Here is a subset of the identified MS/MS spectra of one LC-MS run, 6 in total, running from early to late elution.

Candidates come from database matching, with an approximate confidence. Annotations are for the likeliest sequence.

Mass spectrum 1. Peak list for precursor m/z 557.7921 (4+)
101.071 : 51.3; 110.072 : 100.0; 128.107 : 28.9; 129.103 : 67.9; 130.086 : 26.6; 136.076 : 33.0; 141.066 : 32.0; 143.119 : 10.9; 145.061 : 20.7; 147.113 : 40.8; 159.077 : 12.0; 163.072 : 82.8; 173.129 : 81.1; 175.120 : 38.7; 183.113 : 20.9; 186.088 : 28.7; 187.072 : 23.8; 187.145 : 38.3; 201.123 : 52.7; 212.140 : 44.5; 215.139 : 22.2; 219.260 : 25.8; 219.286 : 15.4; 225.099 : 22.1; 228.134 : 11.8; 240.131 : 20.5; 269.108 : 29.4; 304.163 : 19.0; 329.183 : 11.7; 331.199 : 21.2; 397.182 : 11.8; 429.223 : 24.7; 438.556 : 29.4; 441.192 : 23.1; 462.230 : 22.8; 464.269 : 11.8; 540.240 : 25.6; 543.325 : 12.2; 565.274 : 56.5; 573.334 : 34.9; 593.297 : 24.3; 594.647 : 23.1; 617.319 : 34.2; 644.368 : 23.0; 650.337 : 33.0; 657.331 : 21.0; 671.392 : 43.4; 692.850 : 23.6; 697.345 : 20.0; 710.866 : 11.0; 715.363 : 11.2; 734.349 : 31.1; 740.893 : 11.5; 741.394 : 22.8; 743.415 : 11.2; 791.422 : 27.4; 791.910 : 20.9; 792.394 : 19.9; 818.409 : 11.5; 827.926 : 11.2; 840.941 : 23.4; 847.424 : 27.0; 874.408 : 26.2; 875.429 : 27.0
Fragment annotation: H immonium at 110.072, y1-H2O at 129.103, y2-NH3 at 201.123, Q immonium at 101.071, y1 at 147.113, y5 at 573.334, b11^3 at 438.556, b7 at 791.422, y1-NH3 at 130.086, b10^2 at 593.297, b12^2 at 692.850, y6 at 644.368, b12^3 at 462.230, b11^2 at 657.331, b4^2 at 240.131, b14^2 at 792.394, y3-NH3 at 329.183, b15^2 at 827.926
ID: RGQHALQQHEQAAQAVQQAK at M+1
Assignment confidence: 90%
Other possibilities: none
Bonds covered: 8 of 19
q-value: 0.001
Measured neutral mass: 2227.139 Da (M+1 peak)

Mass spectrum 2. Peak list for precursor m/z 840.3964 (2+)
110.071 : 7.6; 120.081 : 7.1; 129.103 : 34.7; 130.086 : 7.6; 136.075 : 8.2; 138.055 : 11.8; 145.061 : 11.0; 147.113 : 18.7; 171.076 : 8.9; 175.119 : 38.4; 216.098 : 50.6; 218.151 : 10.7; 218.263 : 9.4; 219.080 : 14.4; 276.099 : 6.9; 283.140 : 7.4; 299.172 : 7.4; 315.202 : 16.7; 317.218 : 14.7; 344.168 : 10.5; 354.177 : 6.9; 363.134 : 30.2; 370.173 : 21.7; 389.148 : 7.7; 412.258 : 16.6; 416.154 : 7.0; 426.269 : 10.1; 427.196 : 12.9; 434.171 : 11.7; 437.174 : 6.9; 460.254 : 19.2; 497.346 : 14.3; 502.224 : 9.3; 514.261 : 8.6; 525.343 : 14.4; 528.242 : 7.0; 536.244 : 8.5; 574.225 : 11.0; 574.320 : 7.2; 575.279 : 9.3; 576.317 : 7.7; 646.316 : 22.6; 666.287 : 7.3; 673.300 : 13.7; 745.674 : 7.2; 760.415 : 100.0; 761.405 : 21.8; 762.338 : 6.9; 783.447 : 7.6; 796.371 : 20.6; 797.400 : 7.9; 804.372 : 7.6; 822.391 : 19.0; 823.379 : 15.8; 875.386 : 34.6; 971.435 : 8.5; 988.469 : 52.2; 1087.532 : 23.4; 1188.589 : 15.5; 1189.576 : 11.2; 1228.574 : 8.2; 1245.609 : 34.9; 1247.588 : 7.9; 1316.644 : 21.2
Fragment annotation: y9 at 988.469, b3 at 216.098, y12 at 1245.609, y1-H2O at 129.103, y8 at 875.386, b4 at 363.134, y10 at 1087.532, y6 at 646.316, b5-CH4SO at 370.173, y13 at 1316.644, y16^2 at 796.371, y4 at 460.254, y1 at 147.113, y11 at 1188.589, internal AM(ox) at 219.080, b8-H2O at 673.300, b6-CH4SO at 427.196, b5 at 434.171, b2 at 145.061, b7-H2O at 574.225, y2 at 218.151, y5 at 575.279, y9-NH3 at 971.435, y12-NH3 at 1228.574, y1-NH3 at 130.086, b7-CH4SO at 528.242, internal GAM(ox) at 276.099
ID: SGAM(ox)AGTVLNDADNQAK at M+1
Assignment confidence: 99%
Other possibilities: none
Bonds covered: 14 of 16
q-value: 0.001
Measured neutral mass: 1678.778 Da (M+1 peak)

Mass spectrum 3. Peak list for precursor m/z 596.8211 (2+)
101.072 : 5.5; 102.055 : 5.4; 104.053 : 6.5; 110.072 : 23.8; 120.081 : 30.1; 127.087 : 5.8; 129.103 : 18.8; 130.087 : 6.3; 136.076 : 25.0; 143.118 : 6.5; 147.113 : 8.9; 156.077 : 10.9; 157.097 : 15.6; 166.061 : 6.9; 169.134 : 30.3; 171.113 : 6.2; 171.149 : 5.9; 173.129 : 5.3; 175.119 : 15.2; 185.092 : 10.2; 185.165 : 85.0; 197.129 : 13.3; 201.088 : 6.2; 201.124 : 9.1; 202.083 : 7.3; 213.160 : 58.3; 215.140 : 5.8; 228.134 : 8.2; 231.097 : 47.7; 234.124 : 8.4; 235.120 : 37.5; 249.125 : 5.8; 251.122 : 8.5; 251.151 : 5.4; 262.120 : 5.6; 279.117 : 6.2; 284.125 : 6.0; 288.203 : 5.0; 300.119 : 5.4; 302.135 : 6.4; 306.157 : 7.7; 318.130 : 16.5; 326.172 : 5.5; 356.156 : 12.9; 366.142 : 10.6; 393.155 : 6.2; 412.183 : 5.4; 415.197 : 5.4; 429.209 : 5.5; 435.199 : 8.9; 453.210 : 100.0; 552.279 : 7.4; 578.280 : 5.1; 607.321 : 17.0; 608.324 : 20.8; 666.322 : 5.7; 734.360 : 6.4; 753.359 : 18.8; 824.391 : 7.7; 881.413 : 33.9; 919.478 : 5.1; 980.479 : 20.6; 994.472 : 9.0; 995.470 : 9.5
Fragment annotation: y4 at 453.210, a2 at 185.165, b2 at 213.160, internal PH at 235.120, y9 at 881.413, internal VP-CO at 169.134, H immonium at 110.072, y10 at 980.479, internal VG-CO at 129.103, y7 at 753.359, internal VG at 157.097, internal VP at 197.129, y3 at 356.156, y4-H2O at 435.199, internal VGA at 228.134, internal PHA at 306.157, y8 at 824.391, y5 at 552.279, internal SN at 202.083, y2-H2O at 201.088, y6 at 666.322, E immonium at 102.055
ID: LVVGASNVPHAE
Assignment confidence: 99%
Other possibilities: none
Bonds covered: 8 of 11
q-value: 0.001
Measured neutral mass: 1191.628 Da

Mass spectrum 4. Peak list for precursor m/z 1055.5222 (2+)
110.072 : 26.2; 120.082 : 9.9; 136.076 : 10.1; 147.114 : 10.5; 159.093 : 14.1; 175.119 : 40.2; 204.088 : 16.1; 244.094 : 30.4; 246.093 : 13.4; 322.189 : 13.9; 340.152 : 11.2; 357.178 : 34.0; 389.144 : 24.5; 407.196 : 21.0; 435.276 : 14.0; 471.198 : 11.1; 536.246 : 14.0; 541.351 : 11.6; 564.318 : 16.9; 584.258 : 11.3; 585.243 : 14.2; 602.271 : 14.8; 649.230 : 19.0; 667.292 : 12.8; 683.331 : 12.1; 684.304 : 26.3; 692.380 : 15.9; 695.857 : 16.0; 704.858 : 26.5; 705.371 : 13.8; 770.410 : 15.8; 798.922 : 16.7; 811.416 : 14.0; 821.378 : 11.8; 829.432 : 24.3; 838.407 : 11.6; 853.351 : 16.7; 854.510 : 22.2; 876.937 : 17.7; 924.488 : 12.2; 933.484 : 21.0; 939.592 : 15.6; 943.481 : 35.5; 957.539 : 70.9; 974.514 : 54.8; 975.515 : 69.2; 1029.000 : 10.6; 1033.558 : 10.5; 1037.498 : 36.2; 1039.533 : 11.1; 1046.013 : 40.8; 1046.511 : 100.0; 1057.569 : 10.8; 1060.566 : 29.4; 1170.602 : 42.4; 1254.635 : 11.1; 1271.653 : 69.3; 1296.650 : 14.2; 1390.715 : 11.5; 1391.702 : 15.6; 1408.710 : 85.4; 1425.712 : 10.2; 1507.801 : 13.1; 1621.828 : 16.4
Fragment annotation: p-NH3^2 at 1046.511, y11 at 1408.710, y10 at 1271.653, y9 at 1170.602, p-H2O^2 at 1046.013, y1 at 175.119, y7 at 943.481, b3 at 357.178, b2 at 244.094, y11^2 at 704.858, b6-NH3 at 684.304, H immonium at 110.072, y6 at 829.432, y15^2 at 933.484, y14^2 at 876.937, y4 at 564.318, y13 at 1621.828, y11-H2O^2 at 695.857, y5 at 692.380, y11-NH3 at 1391.702, b5 at 602.271, b5-NH3 at 585.243, y3 at 435.276, y13^2 at 811.416, y2 at 322.189, internal MN at 246.093, y12 at 1507.801, y15-H2O^2 at 924.488, b6-H2O at 683.331, y11-H2O at 1390.715, b5-H2O at 584.258, b3-NH3 at 340.152, b4-NH3 at 471.198, y8-NH3 at 1039.533, y10-NH3 at 1254.635, F immonium at 120.082
ID: QDIMNVHTNINHQEIFR at M+1
Assignment confidence: 99%
Other possibilities: none
Bonds covered: 14 of 16
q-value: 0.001
Measured neutral mass: 2109.030 Da (M+1 peak)

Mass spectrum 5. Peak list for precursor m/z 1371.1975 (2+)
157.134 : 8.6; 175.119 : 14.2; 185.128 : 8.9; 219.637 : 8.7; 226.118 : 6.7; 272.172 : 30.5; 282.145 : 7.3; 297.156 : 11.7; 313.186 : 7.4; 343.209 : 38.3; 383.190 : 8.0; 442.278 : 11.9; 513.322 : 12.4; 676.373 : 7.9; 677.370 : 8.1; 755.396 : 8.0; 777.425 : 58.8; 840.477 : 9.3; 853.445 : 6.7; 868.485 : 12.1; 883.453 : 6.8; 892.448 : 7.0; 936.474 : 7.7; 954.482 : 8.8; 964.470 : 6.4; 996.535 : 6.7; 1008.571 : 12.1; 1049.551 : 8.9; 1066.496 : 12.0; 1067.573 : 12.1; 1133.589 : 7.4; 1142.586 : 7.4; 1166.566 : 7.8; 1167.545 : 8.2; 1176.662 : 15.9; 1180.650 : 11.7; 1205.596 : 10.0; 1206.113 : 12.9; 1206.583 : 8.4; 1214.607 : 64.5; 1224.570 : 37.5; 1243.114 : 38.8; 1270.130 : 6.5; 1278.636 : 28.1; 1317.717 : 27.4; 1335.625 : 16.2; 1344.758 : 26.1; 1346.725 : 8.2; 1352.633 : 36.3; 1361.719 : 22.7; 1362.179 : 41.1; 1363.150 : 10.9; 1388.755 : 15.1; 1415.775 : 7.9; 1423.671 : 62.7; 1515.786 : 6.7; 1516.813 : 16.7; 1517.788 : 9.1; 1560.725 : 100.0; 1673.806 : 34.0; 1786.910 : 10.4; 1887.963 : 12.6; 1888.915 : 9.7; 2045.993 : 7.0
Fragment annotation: y14 at 1560.725, y23^2 at 1214.607, y13 at 1423.671, y7 at 777.425, p-NH3^2 at 1362.179, y24^2 at 1243.114, y3 at 343.209, y11 at 1224.570, y12 at 1352.633, y15 at 1673.806, y2 at 272.172, y25^2 at 1278.636, b14 at 1317.717, b16 at 1516.813, b15 at 1388.755, y1 at 175.119, y17 at 1887.963, y5 at 513.322, b12 at 1067.573, y9 at 1066.496, y4 at 442.278, b13 at 1180.650, y16 at 1786.910, y23-H2O^2 at 1205.596, b2 at 185.128, b12-H2O at 1049.551, b11 at 954.482, a2 at 157.134, y10 at 1167.545, b8-H2O at 677.370, internal PPST at 383.190, y6 at 676.373, b11-H2O at 936.474, b4 at 313.186, internal PPS at 282.145, y19 at 2045.993, y8 at 892.448, internal AGP at 226.118, b10 at 853.445, y25-NH3^2 at 1270.130
ID: AIAGPPSTSATLIHAQGTC(pam)DTYAVAPR at M+1
Assignment confidence: 99%
Other possibilities: none
Bonds covered: 21 of 26
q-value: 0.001
Measured neutral mass: 2740.380 Da (M+1 peak)

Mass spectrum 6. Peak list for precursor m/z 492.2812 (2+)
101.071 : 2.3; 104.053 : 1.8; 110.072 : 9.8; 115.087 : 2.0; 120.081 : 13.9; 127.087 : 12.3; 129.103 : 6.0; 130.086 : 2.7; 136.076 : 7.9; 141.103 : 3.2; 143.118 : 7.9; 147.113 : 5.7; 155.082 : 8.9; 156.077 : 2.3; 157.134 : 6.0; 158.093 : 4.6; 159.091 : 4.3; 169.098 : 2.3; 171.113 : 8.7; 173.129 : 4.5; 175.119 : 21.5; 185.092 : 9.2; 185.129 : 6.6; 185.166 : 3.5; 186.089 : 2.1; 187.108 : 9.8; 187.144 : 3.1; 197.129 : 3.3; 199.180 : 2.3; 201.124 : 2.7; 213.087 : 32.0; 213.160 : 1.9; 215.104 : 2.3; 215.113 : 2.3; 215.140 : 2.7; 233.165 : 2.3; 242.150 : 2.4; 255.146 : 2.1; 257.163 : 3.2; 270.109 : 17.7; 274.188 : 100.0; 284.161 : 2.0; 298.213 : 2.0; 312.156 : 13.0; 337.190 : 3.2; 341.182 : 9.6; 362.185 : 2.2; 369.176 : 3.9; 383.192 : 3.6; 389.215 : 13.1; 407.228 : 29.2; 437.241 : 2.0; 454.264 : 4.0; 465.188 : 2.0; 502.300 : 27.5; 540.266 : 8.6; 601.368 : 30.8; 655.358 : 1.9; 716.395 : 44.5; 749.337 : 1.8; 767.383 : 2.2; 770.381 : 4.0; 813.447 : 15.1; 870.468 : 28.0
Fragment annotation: y2 at 274.188, y6 at 716.395, internal PD at 213.087, y5 at 601.368, y7^2 at 407.228, y8 at 870.468, y4 at 502.300, y1 at 175.119, internal GPD at 270.109, y7 at 813.447, y3 at 389.215, internal PDV at 312.156, internal GP-CO at 127.087, internal DV-CO at 187.108, internal PD-CO at 185.092, internal GP at 155.082, b2 at 171.113, internal PDVLD at 540.266, a2 at 143.118, y1-NH3 at 158.093, internal GPDV at 369.176, b4 at 383.192, internal VL-CO at 185.166, y2-NH3 at 257.163, internal DV at 215.104, internal VL at 213.160
ID: LGPDVLDVR
Assignment confidence: 99%
Other possibilities: none
Bonds covered: 8 of 8
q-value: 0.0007
Measured neutral mass: 982.548 Da

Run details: enzyme=trypsin. The spectra were recorded on Q Exactive.